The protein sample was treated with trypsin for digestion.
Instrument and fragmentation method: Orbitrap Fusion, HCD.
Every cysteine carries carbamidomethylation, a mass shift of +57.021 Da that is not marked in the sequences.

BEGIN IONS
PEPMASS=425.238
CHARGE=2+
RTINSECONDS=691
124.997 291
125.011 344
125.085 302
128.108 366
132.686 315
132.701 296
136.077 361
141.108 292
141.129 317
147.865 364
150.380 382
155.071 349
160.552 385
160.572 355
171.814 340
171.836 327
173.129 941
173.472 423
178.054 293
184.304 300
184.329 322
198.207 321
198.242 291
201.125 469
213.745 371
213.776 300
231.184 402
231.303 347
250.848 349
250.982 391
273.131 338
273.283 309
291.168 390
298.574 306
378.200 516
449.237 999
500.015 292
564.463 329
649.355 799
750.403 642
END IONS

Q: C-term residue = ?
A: Lysine, symbol K.

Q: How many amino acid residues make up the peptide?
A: Its length is 9 residues.

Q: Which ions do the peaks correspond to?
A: 291.17 is y3+ +SGK, 378.20 is y4+ +S, 449.24 is y5+ +A, 649.36 is y7+ +SI, 750.40 is y8+ +T, 201.13 is b2+ +VT, 173.13 is a2+

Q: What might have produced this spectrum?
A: VTSIASSGK (99%)

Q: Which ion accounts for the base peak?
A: mz=449.237; ion=y5+; description=the last 5 residues (ASSGK), charge 1+